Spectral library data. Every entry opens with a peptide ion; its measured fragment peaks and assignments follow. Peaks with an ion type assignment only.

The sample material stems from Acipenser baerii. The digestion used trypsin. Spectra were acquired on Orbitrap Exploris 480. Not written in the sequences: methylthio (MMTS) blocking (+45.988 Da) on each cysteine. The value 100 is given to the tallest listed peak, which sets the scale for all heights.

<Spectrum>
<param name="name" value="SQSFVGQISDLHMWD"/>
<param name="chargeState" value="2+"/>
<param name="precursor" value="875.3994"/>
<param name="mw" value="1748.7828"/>
<MZ>110.071 120.081 216.098 285.123 303.129 432.186 588.220 903.362 1016.449 1201.548 1300.600 1447.674 1534.696</MZ>
<relInt>14 21 50 26 24 30 22 32 23 100 40 19 30</relInt>
<assignment>"H immonium" "F immonium" "b2" "b3-H2O" "b3" "b4-H2O" "y4" "y7" "y8" "y10" "y11" "y12" "y13"</assignment>
</Spectrum>
How sure: high

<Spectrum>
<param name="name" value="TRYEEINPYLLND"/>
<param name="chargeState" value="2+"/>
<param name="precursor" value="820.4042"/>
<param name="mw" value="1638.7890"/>
<MZ>136.076 228.134 231.061 233.128 248.088 261.124 344.145 361.172 374.205 679.303 734.377 792.389 878.442 889.409 906.431 1003.485 1138.554 1149.530 1166.547 1251.636 1279.633 1364.722 1392.719</MZ>
<relInt>11 10 8 15 17 8 5 5 7 14 5 14 6 4 100 19 22 3 35 28 36 15 13</relInt>
<assignment>"Y immonium" "internal-IN" "y2-NH3" "internal-PY-CO" "y2" "internal-PY" "y3-NH3" "y3" "internal-PYL" "b5" "y6" "b6" "a7" "b7-NH3" "b7" "b8" "a9" "b9-NH3" "b9" "a10" "b10" "a11" "b11"</assignment>
</Spectrum>
How sure: high